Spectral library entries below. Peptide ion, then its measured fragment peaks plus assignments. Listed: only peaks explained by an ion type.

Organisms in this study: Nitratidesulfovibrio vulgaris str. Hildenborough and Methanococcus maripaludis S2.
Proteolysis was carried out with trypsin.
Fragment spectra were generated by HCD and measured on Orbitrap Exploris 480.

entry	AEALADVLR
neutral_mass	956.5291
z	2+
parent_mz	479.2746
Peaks
	757.4595; 999 y7
	573.3375; 824 y5
	201.0878; 650 b2
	173.0927; 517 a2
	686.4216; 488 y6
	272.1250; 356 b3
	502.2998; 259 y4
	387.2728; 206 y3
	157.1341; 183 internal AL-CO
	175.1199; 129 y1
	288.2037; 118 y2
	102.0553; 105 imm(E)
	185.1292; 99 internal AL
	868.4940; 43 y8-H2O
	886.5008; 39 y8
	357.2157; 35 a4
	300.1570; 24 internal LAD
	385.2098; 22 b4
	470.2634; 20 parent-H2O^2
	271.1773; 20 y2-NH3
	343.7146; 16 y6^2
Confidence: 99%

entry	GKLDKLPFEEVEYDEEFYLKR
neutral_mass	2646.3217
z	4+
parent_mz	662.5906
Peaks
	120.0810; 999 imm(F)
	996.9684; 864 y15^2
	136.0759; 822 imm(Y)
	102.0553; 670 imm(E)
	658.3242; 657 parent-NH3^4
	726.4340; 620 y5
	186.1240; 604 b2
	579.3701; 523 y4
	211.1445; 487 internal LP
	696.3293; 445 y10^2
	658.5726; 425 parent-NH3^4+i
	631.8064; 398 y9^2
	855.4754; 365 y6
	416.2994; 346 y3
	1099.5446; 346 y8
	655.4160; 340 b6
	746.3651; 333 y11^2+i
	874.9106; 324 y13^2
	175.1191; 305 y1
	183.1497; 303 internal LP-CO
	658.0797; 298 parent-H2O^4
	810.3856; 296 y12^2
	1262.6038; 285 y9
	984.5157; 282 y7
	470.2984; 269 internal LDKL
	363.7183; 266 y5^2
	664.9838; 241 y15^3
	229.1193; 238 internal LD
	357.2128; 230 internal KLD
	745.8649; 219 y11^2
	1053.5137; 211 y16^2
	832.4170; 209 b14^2
	821.4138; 204 y19^3
	1391.6459; 204 y10
	687.3185; 202 y10-H2O^2
	693.3723; 197 b12^2
Confidence: 99%

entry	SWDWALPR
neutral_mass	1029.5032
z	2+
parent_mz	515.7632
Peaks
	757.4021; 999 y6
	642.3749; 539 y5
	246.1247; 479 a2
	456.2947; 317 y4
	274.1198; 287 b2
	272.1729; 138 y2
	389.1479; 137 b3
	385.2576; 121 y3
	255.1463; 89 y2-NH3
	159.0925; 86 imm(W)
	302.1146; 71 internal WD
	175.1201; 57 y1
	373.1501; 44 internal DWA
	740.3784; 20 y6-NH3
	739.3944; 19 y6-H2O
	575.2293; 17 b4
	368.2295; 14 y3-NH3
	256.1079; 13 b2-H2O
	646.2609; 12 b5
	628.2482; 10 b5-H2O
Confidence: 99%

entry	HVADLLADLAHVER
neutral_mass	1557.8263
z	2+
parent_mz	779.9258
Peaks
	1322.7124; 999 y12
	237.1355; 601 b2
	209.1407; 570 a2
	110.0717; 364 imm(H)
	910.4766; 352 y8
	1023.5623; 273 y9
	724.4186; 194 y6
	1136.6443; 193 y10
	1251.6794; 179 y11
	423.2004; 175 b4
	1421.7792; 166 y13
	839.4398; 141 y7
Confidence: 99%

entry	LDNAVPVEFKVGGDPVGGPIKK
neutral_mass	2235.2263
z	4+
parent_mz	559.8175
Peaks
	862.4938; 999 y17^2
	599.3893; 661 y6
	575.3311; 632 y17^3
	129.1026; 463 y1-H2O
	169.1340; 375 internal VP-CO
	301.1150; 351 internal DNA
	795.5117; 315 y8
	229.1190; 263 b2
	398.2583; 257 y8^2
	764.4314; 241 y15^2
	414.1981; 218 b4
	201.1237; 215 a2
	700.4080; 207 internal PVEFKV
	230.0779; 193 internal DN
	1024.5801; 189 y11
	285.1570; 179 internal NAV
	186.0881; 175 internal NA
	197.1288; 163 internal VP
	1123.6467; 161 y12
	326.1718; 139 internal PVE
	513.2689; 137 b5
	120.0810; 131 imm(F)
	813.9699; 117 y16^2
	343.1615; 111 b3
	275.2078; 94 y2
	147.1132; 91 y1
	400.1814; 90 internal DNAV
	158.0939; 77 internal NA-CO
	496.2437; 76 b5-NH3
	699.9161; 74 y14^2
	698.4585; 71 y7
	325.1909; 65 internal GGPI
	485.2744; 64 a5
	626.3797; 63 y13^2
Confidence: 99%